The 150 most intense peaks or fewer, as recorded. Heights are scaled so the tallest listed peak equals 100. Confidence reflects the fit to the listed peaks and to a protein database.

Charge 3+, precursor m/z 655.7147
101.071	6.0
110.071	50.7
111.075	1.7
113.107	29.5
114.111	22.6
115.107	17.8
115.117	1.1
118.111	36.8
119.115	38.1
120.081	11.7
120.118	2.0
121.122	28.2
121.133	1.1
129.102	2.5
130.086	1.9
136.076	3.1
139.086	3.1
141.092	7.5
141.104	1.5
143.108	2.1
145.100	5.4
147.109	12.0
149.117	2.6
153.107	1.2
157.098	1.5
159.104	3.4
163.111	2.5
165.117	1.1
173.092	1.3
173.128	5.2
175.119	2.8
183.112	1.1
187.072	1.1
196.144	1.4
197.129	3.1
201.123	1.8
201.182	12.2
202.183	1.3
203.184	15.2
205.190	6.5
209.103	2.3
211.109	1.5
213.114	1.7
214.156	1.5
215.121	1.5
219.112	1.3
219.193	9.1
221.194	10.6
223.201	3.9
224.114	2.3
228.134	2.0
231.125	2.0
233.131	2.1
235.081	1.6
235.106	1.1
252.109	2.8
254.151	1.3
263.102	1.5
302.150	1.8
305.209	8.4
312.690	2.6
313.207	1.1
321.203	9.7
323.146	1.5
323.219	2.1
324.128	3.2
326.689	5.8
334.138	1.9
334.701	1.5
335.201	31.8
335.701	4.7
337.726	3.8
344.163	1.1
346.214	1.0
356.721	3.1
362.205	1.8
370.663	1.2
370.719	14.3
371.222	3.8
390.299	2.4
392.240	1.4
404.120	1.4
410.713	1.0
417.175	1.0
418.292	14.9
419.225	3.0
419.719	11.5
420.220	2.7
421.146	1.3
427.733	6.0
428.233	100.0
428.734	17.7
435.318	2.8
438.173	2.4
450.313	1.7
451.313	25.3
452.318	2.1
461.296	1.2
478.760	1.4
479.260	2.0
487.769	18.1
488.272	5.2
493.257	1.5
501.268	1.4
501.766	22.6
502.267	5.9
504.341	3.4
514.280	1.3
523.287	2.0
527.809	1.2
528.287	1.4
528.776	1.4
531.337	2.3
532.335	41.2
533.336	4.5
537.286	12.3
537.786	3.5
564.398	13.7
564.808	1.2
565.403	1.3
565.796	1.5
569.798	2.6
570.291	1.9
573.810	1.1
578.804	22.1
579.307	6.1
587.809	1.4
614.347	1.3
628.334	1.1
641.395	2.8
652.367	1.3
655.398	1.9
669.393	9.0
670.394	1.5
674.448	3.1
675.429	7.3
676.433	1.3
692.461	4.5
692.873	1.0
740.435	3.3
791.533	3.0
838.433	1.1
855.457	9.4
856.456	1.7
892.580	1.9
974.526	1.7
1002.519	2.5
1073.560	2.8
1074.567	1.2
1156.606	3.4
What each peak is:
y1: 451.313
y2: 564.398
y3: 692.461
y4: 791.533
y5: 892.580
b1: 418.292
b2: 532.335
b3: 669.393
b3 2+: 335.201
b4: 740.435
b4 2+: 370.719
b5: 855.457
b5 2+: 428.233
b6: 1002.519
b6 2+: 501.766
b7: 1073.560
b7 2+: 537.286
b8 2+: 587.809
y3-H2O: 674.448
y3-NH3: 675.429
b3-NH3: 652.367
b3-NH3 2+: 326.689
b4-NH3 2+: 362.205
b5-NH3: 838.433
b5-H2O 2+: 419.225
b5-NH3 2+: 419.719
b6-NH3 2+: 493.257
b7-NH3 2+: 528.776
b8-H2O: 1156.606
b8-H2O 2+: 578.804
b9-H2O 2+: 628.334
a1: 390.299
a2: 504.341
a3: 641.395
a6: 974.526
AT internal: 173.092
TV-CO internal: 173.128
TV-H2O internal: 183.112
AD internal: 187.072
TV internal: 201.123
HA internal: 209.103
FA internal: 219.112
NH-CO internal: 224.114
VQ internal: 228.134
DF-CO internal: 235.106
NH internal: 252.109
DF internal: 263.102
NHA internal: 323.146
HAD internal: 324.128
ADF internal: 334.138
NHAD internal: 438.173
Q immonium: 101.071
H immonium: 110.071
whole tag: 305.209
reporter: 113.107
reporter: 114.111
reporter: 115.107
reporter: 115.117
reporter: 118.111
reporter: 119.115
reporter: 120.118
reporter: 121.122
H immonium isotope: 111.075
b3 2+ isotope: 335.701
b4 2+ isotope: 371.222
b5-NH3 2+ isotope: 420.220
b5 2+ isotope: 428.734
y1 isotope: 452.318
b6 2+ isotope: 502.267
b2 isotope: 533.336
b7 2+ isotope: 537.786
y2 isotope: 565.403
b8-H2O 2+ isotope: 579.307
b3 isotope: 670.394
y3-NH3 isotope: 676.433
b5 isotope: 856.456
b7 isotope: 1074.567
Proposed sequence: [iTRAQ8plex]-INHADFATVQLK[iTRAQ8plex], 99%
Elemental formula: C75[13C]14H145N23[15N]2O24
Calculated mass: 1964.1305 Da
Error: -4.2 ppm
Explained intensity: 75%
Cleavages seen: 11 of 11
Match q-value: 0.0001
Observed mass: 1964.122 Da
Residues whose order the peaks leave open: none

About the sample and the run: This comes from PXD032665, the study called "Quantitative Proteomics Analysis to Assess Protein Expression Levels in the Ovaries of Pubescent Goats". Sample: Capra hircus. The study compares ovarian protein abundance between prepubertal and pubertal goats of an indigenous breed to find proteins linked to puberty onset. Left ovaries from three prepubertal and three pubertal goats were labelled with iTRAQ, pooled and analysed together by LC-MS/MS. Conditions of this sample: strain: Anhui white goat; material: ovary; itraq mix: prepubertal and pubertal ovaries. Digestion protease: trypsin. Spectra from Q Exactive HF.